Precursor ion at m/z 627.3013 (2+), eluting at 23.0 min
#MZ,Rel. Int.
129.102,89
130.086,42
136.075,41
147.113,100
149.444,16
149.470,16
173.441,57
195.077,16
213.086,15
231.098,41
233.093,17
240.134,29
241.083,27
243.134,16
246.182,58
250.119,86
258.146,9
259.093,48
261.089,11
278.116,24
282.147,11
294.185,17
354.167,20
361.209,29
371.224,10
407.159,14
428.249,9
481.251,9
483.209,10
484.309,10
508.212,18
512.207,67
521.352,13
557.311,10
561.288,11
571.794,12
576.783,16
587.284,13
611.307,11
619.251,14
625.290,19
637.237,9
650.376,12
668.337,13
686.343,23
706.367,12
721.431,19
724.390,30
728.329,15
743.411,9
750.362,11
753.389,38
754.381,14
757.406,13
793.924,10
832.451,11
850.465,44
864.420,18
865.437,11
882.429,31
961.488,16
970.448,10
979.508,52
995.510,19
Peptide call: EELEKIC(triox)DVK
Estimated probability: 90%
Share of listed intensity explained: 46% | Bonds covered: 8 of 9 | Measured neutral mass: 1252.588 Da
Peak labels:
- y1+, 147.113
- y2+, 246.182
- y3+, 361.209
- y4+, 512.207
- y5+, 625.290
- y6+, 753.389
- y7+, 882.429
- y8+, 995.510
- b2+, 259.093
- y1-H2O+, 129.102
- y1-NH3+, 130.086
- y7-H2O+, 864.420
- b2-H2O+, 241.083
- b3-H2O+, 354.167
- b4-H2O+, 483.209
- b5-H2O+, 611.307
- b6-H2O+, 724.390
- a2+, 231.098
- int. KIC(triox)D, 508.212

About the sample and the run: The sample derives from Fusobacterium nucleatum subsp. nucleatum ATCC 23726. Conditions of this sample: strain: ATCC 23726. The proteins had been digested by trypsin. The measurements used Orbitrap Fusion as the mass spectrometer and HCD for fragmentation.